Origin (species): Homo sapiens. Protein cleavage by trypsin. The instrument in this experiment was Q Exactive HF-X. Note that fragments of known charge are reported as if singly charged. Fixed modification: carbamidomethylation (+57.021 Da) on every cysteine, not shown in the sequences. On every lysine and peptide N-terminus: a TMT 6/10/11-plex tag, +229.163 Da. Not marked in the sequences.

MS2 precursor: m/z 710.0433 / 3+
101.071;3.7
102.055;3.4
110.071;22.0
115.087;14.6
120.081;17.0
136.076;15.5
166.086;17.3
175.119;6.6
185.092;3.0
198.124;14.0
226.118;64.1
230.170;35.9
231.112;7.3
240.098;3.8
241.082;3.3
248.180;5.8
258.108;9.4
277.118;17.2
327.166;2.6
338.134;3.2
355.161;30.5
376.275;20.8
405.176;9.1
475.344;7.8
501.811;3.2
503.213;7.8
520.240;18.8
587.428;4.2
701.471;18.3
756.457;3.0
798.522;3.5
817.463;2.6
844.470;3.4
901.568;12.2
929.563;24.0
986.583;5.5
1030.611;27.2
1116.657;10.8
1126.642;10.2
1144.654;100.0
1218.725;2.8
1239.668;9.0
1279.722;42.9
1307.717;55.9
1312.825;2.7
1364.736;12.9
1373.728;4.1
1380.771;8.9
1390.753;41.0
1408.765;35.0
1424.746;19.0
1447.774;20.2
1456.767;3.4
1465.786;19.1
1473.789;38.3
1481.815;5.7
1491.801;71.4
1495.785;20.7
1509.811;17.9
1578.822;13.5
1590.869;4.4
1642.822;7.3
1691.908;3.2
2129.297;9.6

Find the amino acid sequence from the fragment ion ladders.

Taking the precursor at m/z 710.0433 with its charge of 3+, we get a neutral mass of 2127.108 Da.

For the b series, read from the N-terminus and start from a proton (1.007):
b1 587.428: +586.421 = K(+229.16) with the terminal +229.16
b2 701.471: +114.043 = N
b3 798.522: +97.051 = P
b4 929.563: +131.041 = M
b5 1030.611: +101.048 = T
b6 1144.654: +114.043 = N
b7 1307.717: +163.063 = Y
b8 1408.765: +101.048 = T
b9 1509.811: +101.046 = T
The gap from the last b ion to the whole peptide (MH+, less water) is 600.29, which corresponds to unidentified residues

Combined: KNPMTNYTT{600.29}. These steps give only the mass of each gap.

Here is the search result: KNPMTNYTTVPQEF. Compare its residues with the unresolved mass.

VPQEF accounts for the 600.29 gap (calc. 600.291).
Calculated mass 2127.108 Da; observed 2127.108 Da.

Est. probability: 99%
Fragment assignments: 1144.65 = b6; 1491.80 = b9-H2O; 226.12 = PQ internal; 1307.72 = b7; 1279.72 = a7; 1390.75 = b8-H2O; 230.17 = whole tag; 1408.77 = b8; 355.16 = PQE internal; 1030.61 = b5; 929.56 = b4; 520.24 = y4; 701.47 = b2; 1509.81 = b9; 166.09 = y1; 277.12 = y2-H2O; 120.08 = immonium F; 136.08 = immonium Y; 198.12 = PQ-CO internal; 901.57 = a4; 1116.66 = a6; 1126.64 = b6-H2O; 258.11 = QE internal; 405.18 = y3-H2O; 1380.77 = a8; 503.21 = y4-NH3; 1481.82 = a9; 1590.87 = b10-H2O; 587.43 = b1; 240.10 = QE-H2O internal; 101.07 = immonium Q; 798.52 = b3; 844.47 = b11-H2O++; 102.06 = immonium E